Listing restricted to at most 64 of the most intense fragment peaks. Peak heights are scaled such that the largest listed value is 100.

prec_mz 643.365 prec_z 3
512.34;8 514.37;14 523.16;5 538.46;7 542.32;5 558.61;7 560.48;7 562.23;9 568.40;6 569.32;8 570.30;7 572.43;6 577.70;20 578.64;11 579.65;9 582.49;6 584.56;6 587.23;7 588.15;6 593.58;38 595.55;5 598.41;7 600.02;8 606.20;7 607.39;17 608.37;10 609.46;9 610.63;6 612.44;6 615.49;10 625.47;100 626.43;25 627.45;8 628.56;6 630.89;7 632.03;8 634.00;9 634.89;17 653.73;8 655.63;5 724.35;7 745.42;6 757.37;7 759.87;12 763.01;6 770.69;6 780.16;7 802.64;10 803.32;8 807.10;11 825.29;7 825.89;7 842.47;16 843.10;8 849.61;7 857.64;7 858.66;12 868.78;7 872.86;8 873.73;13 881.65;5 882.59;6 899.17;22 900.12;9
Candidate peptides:
  KDSMVLAILGKGDLIGANL (prob. 0.60)
Ion assignments:
607.39	b12 2+
745.42	b7
843.10	y17 2+
858.66	b8
899.17	b18 2+

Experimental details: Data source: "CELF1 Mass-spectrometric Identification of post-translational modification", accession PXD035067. Biological source: Homo sapiens. Experimental condition: strain: MCF-10A; material: cells, GFP-CELF1 immunoprecipitate gel band; genotype: overexpression of GFP-tagged wild-type CELF1; extract: chymotrypsin digest. Protein digestion was performed with chymotrypsin. Spectra were recorded on Orbitrap Fusion Lumos using CID fragmentation. Expect fragment mass errors of up to 0.5 m/z.